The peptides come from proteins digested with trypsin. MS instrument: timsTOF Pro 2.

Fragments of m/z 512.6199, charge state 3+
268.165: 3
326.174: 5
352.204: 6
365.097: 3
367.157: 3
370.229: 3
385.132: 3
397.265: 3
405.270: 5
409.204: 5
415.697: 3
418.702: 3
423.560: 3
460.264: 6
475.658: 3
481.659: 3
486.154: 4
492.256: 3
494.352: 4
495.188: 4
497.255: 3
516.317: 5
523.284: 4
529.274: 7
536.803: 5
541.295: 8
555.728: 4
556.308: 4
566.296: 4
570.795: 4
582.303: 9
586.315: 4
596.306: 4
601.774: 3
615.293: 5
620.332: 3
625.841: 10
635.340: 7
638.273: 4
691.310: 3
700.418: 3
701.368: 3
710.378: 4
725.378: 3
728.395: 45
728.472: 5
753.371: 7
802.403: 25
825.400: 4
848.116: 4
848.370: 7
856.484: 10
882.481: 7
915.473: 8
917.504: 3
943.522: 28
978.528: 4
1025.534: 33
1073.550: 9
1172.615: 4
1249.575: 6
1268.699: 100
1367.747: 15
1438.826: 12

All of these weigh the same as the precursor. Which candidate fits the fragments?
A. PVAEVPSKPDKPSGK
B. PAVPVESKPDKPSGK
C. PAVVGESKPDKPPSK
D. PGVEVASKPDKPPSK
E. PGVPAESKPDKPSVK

Select B (PAVPVESKPDKPSGK). Number of matched b and y ions: 6 for A, 8 for B, 3 for C, 0 for D and 0 for E.

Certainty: very high, 99%
Peak annotations:
1268.699 → y12
728.395 → y7
943.522 → y9
1367.747 → y13
625.841 → y12-H2O^2
856.484 → y8
541.295 → int(PVESK)
516.317 → y5
566.296 → b11-NH3^2
710.378 → y7-H2O
586.315 → y11^2
268.165 → b3